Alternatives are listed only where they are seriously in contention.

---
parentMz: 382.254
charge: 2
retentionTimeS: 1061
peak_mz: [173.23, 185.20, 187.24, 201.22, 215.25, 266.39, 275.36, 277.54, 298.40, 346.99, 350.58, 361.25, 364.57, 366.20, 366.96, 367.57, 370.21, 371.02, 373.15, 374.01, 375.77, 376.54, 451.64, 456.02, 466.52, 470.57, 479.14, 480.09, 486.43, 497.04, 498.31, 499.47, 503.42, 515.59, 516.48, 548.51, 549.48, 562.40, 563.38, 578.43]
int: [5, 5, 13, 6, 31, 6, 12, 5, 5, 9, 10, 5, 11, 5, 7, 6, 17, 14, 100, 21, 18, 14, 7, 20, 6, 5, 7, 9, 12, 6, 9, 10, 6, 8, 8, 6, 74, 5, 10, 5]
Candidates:
  ISPVTLK(+6) - low, 45%
  LSPVTIK(+6) - low, 45%
The sequence fits with Ile and with Leu.
Neutral mass: 762.493 Da
Peak assignments (first sequence): 266.39 = y2, 563.38 = y5, 201.22 = b2, 498.31 = b5, 173.23 = a2, 373.15 = prec-H2O(2+)

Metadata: This sample is of Homo sapiens origin. The sample: strain: HCT116; material: cells; treatment: anti-FLAG immunoprecipitation (iChIP of p16INK4A locus). Proteins were proteolysed with trypsin. Setup: LTQ Orbitrap Velos, CID. MS2 resolution: low (0.5 m/z tolerance).